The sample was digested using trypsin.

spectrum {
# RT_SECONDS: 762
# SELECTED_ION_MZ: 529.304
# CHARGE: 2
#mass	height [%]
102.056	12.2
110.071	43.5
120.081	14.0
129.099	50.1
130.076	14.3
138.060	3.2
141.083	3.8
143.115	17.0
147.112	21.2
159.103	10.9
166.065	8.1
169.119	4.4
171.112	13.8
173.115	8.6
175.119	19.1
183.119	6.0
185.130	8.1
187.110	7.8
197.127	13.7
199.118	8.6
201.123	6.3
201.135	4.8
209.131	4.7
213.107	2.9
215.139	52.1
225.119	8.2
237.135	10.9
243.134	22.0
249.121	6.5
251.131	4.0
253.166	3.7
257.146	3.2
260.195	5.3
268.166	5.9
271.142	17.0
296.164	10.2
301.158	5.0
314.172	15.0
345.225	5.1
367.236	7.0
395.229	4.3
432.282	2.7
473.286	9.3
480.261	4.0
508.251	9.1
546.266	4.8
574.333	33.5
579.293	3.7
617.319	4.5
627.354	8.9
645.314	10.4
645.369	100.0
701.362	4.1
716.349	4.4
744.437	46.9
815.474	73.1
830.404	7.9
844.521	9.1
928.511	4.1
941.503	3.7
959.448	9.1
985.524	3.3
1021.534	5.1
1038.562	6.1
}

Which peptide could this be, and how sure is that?
ELAVATQAVR
P(correct): 0.99
Alternatives: n/a

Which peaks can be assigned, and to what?
175.119 y1+ +R, 345.225 y3+ +AV, 473.286 y4+ +Q, 574.333 y5+ +T, 645.369 y6+ +A, 744.437 y7+ +V, 815.474 y8+ +A, 243.134 b2+ +EL, 314.172 b3+ +A, 627.354 y6-H2O+, 296.164 b3-H2O+, 395.229 b4-H2O+, 102.056 a1+, 215.139 a2+, 171.112 int(AV), 185.130 int(LA)

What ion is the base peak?
At m/z 645.369 the ion is y6+, which denotes the last 6 residues (ATQAVR), charge 1+.

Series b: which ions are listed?
b2 and b3.